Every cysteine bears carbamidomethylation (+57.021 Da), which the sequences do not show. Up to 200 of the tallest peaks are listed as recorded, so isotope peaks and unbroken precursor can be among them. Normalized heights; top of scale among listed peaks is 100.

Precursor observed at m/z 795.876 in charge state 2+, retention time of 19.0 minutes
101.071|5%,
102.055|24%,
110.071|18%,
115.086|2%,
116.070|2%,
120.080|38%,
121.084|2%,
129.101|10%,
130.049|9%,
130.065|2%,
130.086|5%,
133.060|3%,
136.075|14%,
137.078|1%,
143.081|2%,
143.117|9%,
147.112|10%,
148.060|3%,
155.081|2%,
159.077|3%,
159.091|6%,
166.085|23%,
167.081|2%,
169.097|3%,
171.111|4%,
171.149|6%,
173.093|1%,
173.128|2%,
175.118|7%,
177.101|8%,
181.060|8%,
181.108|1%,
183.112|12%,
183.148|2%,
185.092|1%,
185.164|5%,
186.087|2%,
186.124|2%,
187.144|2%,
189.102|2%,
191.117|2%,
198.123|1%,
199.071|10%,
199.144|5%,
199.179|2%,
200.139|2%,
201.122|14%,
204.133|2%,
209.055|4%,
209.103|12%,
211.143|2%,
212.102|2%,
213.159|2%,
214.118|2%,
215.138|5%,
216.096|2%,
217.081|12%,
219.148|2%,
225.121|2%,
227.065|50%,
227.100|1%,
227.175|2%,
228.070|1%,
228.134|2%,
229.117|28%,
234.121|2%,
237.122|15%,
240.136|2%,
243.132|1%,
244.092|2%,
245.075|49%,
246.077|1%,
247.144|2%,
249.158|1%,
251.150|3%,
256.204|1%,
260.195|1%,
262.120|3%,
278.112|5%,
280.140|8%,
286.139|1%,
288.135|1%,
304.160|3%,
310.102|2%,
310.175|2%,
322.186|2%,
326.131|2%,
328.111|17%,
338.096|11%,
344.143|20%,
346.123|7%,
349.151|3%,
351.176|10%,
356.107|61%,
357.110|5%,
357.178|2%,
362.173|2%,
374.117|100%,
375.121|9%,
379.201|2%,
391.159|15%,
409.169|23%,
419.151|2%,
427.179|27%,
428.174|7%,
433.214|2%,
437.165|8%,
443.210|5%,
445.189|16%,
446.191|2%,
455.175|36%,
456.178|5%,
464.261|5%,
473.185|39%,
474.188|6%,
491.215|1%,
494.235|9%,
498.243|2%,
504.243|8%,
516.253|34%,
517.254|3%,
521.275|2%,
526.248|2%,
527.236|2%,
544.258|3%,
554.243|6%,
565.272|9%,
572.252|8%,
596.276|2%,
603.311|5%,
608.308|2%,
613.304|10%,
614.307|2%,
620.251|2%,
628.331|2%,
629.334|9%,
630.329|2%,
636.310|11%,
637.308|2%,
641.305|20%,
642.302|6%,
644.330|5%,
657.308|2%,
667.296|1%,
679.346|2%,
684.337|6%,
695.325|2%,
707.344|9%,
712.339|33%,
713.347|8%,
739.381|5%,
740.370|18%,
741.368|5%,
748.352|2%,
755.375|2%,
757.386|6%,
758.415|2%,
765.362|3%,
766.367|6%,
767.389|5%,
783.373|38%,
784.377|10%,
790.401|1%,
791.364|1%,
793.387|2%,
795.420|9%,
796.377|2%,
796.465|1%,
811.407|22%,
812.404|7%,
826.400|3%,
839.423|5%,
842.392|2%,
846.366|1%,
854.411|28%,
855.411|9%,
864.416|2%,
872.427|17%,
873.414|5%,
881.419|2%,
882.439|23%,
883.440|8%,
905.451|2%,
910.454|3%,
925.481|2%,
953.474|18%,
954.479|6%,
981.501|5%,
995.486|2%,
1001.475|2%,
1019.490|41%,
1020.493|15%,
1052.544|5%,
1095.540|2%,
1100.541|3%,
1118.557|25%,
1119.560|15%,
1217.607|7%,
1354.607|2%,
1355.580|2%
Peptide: EDEVVFDQLHAAAF (0.99)
Modifications: none; Monoisotopic mass: 1589.7362 Da; Intensity explained: 57%; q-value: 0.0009; Source protein: Mitochondrial-processing peptidase subunit beta (mppB, Q4W6B5); Location: 167-180; Measured neutral mass: 1589.737 Da
Peak labels:
b3: 374.117
b3-H2O: 356.107
b2-H2O: 227.065
b2: 245.075
y9: 1019.490
b4: 473.185
Imm-F: 120.080
b4-H2O: 455.175
y5: 516.253
y8-H2O: 854.411
internal EV: 229.117
y10: 1118.557
a1: 102.055
y1: 166.085
internal DEV: 344.143
Imm-H: 110.071
y7-NH3: 740.370
y8: 872.427
a4: 445.189
y2: 237.122
internal FDQ: 391.159
y10 isotope: 1119.560
y9 isotope: 1020.493
internal EV-CO: 201.122
internal HA: 209.103
a2: 217.081
internal HAAA: 351.176
y6: 629.334
internal DQLH: 494.235
y8-H2O isotope: 855.411
b3 isotope: 375.121
internal HAA: 280.140
b5: 572.252
internal FDQL: 504.243
a3: 346.123
b5-H2O: 554.243
internal VV-CO: 171.149
b4 isotope: 474.188
y7-NH3 isotope: 741.368
internal VV: 199.144
internal DEVV: 443.210
b3-H2O isotope: 357.110
Imm-Q: 101.071
b4-H2O isotope: 456.178
internal LH: 251.150
y10-H2O: 1100.541
a5: 544.258
y5 isotope: 517.254
internal AA-CO: 115.086
internal DEV-H2O: 326.131
internal DQ-CO: 216.096
internal VF-CO: 219.148
internal DQ: 244.092
internal DQL: 357.178
internal AA: 143.081
y9-H2O: 1001.475
a4 isotope: 446.191
b12: 1354.607
internal AAA: 214.118
internal VF: 247.144
Imm-F isotope: 121.084
internal LHA: 322.186
internal HA-CO: 181.108
b2-H2O isotope: 228.070
b2 isotope: 246.077

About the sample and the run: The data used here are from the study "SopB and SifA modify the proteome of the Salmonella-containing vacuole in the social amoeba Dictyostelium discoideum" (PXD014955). The study covers Dictyostelium discoideum and Salmonella enterica subsp. enterica serovar Typhimurium str. 14028S. The digestion used trypsin. Precursors were fragmented using HCD; instrument: Q Exactive.